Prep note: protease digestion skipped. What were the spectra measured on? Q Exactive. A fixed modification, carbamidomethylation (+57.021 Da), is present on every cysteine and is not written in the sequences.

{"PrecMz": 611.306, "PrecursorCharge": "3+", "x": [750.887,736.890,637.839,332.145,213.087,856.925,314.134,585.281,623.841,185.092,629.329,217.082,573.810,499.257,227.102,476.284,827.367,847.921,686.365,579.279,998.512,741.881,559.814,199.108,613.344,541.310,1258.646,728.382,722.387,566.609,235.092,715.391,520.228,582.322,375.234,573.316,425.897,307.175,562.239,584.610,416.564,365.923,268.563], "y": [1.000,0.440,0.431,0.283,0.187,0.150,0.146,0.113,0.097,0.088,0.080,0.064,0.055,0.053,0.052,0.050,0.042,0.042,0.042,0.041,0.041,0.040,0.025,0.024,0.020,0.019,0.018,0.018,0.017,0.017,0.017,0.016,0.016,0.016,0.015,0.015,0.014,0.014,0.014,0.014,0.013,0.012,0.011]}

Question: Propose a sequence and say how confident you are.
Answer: SPSLRHRGPSAQPEPDT
Confidence: secure

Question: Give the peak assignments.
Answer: 750.887 = b_14^2 | 637.839 = b_12^2 | 332.145 = y_3 | 213.087 = int(PD) | 856.925 = b_16^2 | 314.134 = y_3-18 | 185.092 = b_2 | 629.329 = b_12-17^2 | 217.082 = y_2-18 | 573.810 = b_11^2 | 227.102 = int(PE) | 847.921 = b_16-18^2 | 686.365 = b_13^2 | 741.881 = b_14-18^2 | 199.108 = int(PE-28) | 541.310 = b_5 | 235.092 = y_2

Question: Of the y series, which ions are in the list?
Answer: y2 and y3.

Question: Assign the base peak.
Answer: Peak at m/z 750.887, assigned b_14^2: the first 14 residues (SPSLRHRGPSAQPE), charge 2+.